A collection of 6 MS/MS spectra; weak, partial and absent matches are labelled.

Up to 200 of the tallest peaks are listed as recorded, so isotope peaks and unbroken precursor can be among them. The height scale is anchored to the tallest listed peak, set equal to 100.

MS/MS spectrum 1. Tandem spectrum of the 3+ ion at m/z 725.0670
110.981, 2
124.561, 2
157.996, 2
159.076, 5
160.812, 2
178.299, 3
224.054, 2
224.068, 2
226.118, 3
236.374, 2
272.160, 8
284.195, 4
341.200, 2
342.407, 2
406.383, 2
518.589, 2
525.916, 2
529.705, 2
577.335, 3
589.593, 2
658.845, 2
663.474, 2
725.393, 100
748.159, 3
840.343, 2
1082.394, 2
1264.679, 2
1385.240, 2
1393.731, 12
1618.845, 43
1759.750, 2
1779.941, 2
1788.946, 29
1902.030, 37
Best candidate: SAILGLPQPLLELNDSPVFK, carrying a sodium ion in place of a proton (+21.982 Da) at an undetermined site (toss-up, 40%)
Annotated peaks: y14 = 1618.845; y17 = 1902.030; y16 = 1788.946; y12 = 1393.731; b3 = 272.160; b2 = 159.076; internal ILG = 284.195; y5 = 577.335; internal PQ = 226.118

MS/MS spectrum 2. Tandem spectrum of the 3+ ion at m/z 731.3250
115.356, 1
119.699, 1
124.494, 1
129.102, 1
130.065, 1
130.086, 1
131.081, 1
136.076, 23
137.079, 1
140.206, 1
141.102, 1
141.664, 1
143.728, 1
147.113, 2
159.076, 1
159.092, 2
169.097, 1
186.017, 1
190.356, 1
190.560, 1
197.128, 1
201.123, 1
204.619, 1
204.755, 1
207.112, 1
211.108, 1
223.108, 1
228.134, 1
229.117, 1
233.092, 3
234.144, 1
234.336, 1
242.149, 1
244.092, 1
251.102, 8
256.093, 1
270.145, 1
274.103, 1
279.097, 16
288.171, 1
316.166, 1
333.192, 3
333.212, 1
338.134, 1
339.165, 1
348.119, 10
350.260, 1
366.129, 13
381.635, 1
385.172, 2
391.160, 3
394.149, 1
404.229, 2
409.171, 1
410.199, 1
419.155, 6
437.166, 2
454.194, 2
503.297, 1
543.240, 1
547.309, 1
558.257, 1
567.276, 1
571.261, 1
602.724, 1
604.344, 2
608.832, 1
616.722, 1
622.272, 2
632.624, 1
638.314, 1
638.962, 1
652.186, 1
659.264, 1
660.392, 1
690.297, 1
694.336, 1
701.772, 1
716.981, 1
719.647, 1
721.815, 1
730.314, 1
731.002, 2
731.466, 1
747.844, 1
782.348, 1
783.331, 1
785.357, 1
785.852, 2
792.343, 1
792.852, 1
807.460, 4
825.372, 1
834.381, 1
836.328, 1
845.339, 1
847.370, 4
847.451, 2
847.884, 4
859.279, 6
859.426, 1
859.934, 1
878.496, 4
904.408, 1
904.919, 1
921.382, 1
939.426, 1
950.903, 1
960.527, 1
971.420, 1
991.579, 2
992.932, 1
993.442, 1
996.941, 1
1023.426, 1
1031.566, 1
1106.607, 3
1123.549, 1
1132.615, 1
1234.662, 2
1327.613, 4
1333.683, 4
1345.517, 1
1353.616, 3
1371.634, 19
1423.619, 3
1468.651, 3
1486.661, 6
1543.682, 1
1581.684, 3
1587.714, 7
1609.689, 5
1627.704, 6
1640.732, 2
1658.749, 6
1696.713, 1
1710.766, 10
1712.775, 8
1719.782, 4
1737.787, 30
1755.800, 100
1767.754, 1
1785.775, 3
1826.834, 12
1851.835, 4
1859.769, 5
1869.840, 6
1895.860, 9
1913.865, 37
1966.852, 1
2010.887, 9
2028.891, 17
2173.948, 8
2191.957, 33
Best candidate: YDSAPATDGSGTALGWTVAWK with a calcium ion in place of two protons (+37.947 Da); the site is not settled (very likely, 90%)
Protein match: Streptavidin (P22629) | Taxon: Streptomyces avidinii
Annotated peaks: y17 = 1755.800; y19 = 1913.865; precursor = 2191.957; y17-18 = 1737.787; immonium Y = 136.076; y20 = 2028.891; b2 = 279.097; b3 = 366.129; y18 = 1826.834; b3-18 = 348.119; y20-18 = 2010.887; y19-18 = 1895.860; a2 = 251.102; y15 = 1587.714; b8 = 859.279; y16 = 1658.749; y14 = 1486.661; b4-18 = 419.155; b19 = 1859.769; y13 = 1333.683; y2 = 333.192; y14-18 = 1468.651; y3 = 404.229; y1 = 147.113; immonium W = 159.092; y7 = 847.451; y15-17^2 = 785.852; b4 = 437.166; y16-18 = 1640.732; y5 = 604.344; y8 = 960.527; a4 = 409.171; immonium Y 13C = 137.079; y1-18 = 129.102; internal AP = 169.097; y15-18^2 = 785.357; y1-17 = 130.086; internal TV = 201.123; y18-18^2 = 904.919; b14 = 1345.517; internal SA = 159.076; a3 = 338.134; y9 = 1031.566; internal PAT = 270.145; y2-17 = 316.166; y4 = 503.297; internal SA-28 = 131.081; internal AP-28 = 141.102; internal DSA = 274.103; internal DSA-18 = 256.093; y10 = 1132.615; internal ALG = 242.149

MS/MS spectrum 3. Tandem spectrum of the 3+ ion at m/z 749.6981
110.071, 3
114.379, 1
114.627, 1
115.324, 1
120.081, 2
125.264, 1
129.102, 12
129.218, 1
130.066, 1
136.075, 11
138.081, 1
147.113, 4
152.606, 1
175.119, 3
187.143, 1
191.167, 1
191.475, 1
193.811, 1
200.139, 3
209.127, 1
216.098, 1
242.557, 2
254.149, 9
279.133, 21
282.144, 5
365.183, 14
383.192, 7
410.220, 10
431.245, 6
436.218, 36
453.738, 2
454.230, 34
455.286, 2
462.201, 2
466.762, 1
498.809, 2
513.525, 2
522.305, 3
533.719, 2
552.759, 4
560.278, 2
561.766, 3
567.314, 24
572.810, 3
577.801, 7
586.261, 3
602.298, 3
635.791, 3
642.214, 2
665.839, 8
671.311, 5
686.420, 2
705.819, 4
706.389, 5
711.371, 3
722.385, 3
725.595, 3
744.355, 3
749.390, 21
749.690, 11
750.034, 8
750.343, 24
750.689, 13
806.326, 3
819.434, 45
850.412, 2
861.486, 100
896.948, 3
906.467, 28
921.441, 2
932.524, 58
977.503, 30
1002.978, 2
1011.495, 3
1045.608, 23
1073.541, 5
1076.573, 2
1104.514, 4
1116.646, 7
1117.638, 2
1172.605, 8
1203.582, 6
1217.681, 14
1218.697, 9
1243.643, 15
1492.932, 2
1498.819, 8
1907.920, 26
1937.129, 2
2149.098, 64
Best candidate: KIDS(ph)QRDFTVASPAEFVTR (likely, 80%); or KIDSQRDFT(ph)VASPAEFVTR (long shot, 10%)
The site of the modification is ambiguous.
Protein match: Acetyl-CoA carboxylase 1 (ACACA, Q13085) | Taxon: Homo sapiens
Annotated peaks (first sequence): y7 = 819.434; y9 = 977.503; y8 = 906.467; y17-98 = 1907.920; b11-98 = 1243.643; y7^2 = 410.220; b10-98 = 1172.605; b12-98^2 = 665.839; b11^2 = 671.311; b9-98 = 1073.541; b12-18^2 = 705.819; b9^2 = 586.261; b10^2 = 635.791; y16-98^2 = 896.948; y6 = 722.385; y4 = 522.305; y1 = 175.119; y8^2 = 453.738; immonium F = 120.081; y10 = 1076.573; b7^2 = 462.201

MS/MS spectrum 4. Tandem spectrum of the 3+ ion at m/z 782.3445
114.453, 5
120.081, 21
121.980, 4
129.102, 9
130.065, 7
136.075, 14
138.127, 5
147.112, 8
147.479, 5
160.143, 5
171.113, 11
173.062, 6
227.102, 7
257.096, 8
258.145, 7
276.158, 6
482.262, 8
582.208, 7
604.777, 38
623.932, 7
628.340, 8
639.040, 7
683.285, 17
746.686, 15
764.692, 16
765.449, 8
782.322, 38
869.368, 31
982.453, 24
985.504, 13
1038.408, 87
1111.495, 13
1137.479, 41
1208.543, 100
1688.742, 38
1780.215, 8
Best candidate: EGNQEVPFDVPELWYEDEK and a sodium ion in place of a proton (+21.982 Da), position not fixed by the fragments (very likely, 90%)
Protein match: Leucine-rich PPR motif-containing protein, mitochondrial (LRPPRC, P42704) | Taxon: Homo sapiens
Annotated peaks: y9 = 1208.543; b9 = 1038.408; b10 = 1137.479; y13 = 1688.742; y9^2 = 604.777; y6 = 869.368; y7 = 982.453; immonium F = 120.081; y5 = 683.285; immonium Y = 136.075; y8 = 1111.495; y1-18 = 129.102; y1 = 147.112; internal PE = 227.102; y2-18 = 258.145; y2 = 276.158

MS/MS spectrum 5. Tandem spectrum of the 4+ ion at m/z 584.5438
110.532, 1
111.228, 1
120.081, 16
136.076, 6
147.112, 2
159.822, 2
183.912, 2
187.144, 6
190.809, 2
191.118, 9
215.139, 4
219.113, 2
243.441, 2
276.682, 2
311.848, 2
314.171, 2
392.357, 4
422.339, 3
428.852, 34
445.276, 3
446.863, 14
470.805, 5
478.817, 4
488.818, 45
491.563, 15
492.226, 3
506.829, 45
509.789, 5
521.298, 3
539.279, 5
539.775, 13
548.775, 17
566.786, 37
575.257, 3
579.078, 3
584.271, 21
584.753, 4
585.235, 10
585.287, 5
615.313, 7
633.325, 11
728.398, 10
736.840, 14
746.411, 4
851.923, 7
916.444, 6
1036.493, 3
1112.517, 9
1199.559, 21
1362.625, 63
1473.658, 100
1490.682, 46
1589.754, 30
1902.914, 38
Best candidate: FATLAELVQYYMEHH(cam)GQLK (long shot, 30%); or FATLAELVQYYMEH(cam)HGQLK (long shot, 25%); or FATLAELVQYYM(cam)EHHGQLK (long shot, 10%); or FATLAELVQYYME(cam)HHGQLK (long shot, 5%)
The site of the modification is ambiguous.
Annotated peaks (first sequence): y11-17 = 1473.658; y10 = 1362.625; y11 = 1490.682; y15 = 1902.914; y12 = 1589.754; y9 = 1199.559; immonium F = 120.081; y11-18^2 = 736.840; b6 = 633.325; b7-18 = 728.398; a2 = 191.118; b6-18 = 615.313; y13^2 = 851.923; y14^2 = 916.444; immonium Y = 136.076; internal TL-28 = 187.144; b7 = 746.411; internal TL = 215.139; y4 = 445.276; y8 = 1036.493; b2 = 219.113; internal LAE = 314.171; y1 = 147.112

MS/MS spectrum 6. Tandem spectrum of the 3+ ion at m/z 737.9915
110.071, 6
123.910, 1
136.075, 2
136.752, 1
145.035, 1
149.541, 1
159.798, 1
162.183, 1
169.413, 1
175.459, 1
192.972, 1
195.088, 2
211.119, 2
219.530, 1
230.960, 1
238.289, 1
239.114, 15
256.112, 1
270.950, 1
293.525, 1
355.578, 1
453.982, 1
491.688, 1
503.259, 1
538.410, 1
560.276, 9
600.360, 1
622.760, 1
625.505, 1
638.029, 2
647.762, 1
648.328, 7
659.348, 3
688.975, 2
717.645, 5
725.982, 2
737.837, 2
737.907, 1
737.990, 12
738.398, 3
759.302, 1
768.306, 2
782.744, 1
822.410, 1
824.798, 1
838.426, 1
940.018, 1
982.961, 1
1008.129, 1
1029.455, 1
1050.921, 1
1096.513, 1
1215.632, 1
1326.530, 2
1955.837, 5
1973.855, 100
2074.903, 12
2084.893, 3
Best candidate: HTPLVEFEEEESDKRESE and a sodium ion in place of a proton (+21.982 Da), position not fixed by the fragments (toss-up, 40%)
Annotated peaks: y16 = 1973.855; b2 = 239.114; precursor^3 = 737.990; y17 = 2074.903; y5 = 648.328; immonium H = 110.071; y16-18 = 1955.837; b6-18 = 659.348; a2 = 211.119; y12^2 = 768.306; y12-18^2 = 759.302; y17-17^2 = 1029.455

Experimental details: Sample source (organism): Homo sapiens. Enzyme used for proteolysis: trypsin. Instrument for these spectra: Orbitrap Fusion Lumos. These are deconvoluted peaks, so an ion of higher charge, the precursor included, can appear at its 1+ m/z.